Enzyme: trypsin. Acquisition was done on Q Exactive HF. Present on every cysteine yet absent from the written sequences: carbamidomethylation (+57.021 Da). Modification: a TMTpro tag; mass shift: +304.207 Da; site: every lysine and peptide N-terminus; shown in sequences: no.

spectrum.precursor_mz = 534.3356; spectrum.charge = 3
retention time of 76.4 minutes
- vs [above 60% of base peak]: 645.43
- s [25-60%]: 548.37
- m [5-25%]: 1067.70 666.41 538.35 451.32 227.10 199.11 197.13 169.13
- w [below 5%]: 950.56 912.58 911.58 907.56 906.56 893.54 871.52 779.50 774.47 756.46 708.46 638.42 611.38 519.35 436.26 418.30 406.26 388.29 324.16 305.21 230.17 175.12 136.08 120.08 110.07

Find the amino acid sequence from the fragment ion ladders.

The precursor m/z of 534.3356 at charge 3+ translates to a neutral mass of 1599.985 Da.

y series, C-terminal end first, starting from the mass of water plus a proton (19.018):
y1 451.32: +432.30 = K(+304.21)
y2 538.35: +87.03 = S
y4 708.46: +170.11 = a gap, perhaps A + V, or G + L/I
MH+ exceeds the last y ion by 892.53, corresponding to an unread stretch

For the b series, read from the N-terminus and start from a proton (1.007):
b1 406.26: +405.25 = T with the terminal +304.21
b2 519.35: +113.09 = L/I
b3 666.41: +147.06 = F
b4 779.50: +113.09 = L/I
b5 893.54: +114.04 = N
b6 950.56: +57.02 = G
MH+ - H2O - last b ion: 632.42 = an unread stretch

Between the cleavages of b 950.56 and y 538.35, by the precursor mass: 113.09 = L/I

The matching peptide is TLFINGISK; 1599.985 Da is its calculated mass. These steps cannot tell L from I.

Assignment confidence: high
Identified fragments: y1 = 451.32, y2 = 538.35, y4 = 708.46, b1 = 406.26, b2 = 519.35, b3 = 666.41, b4 = 779.50, b5 = 893.54, b6 = 950.56, a3 = 638.42, imm. F = 120.08, tag ion = 305.21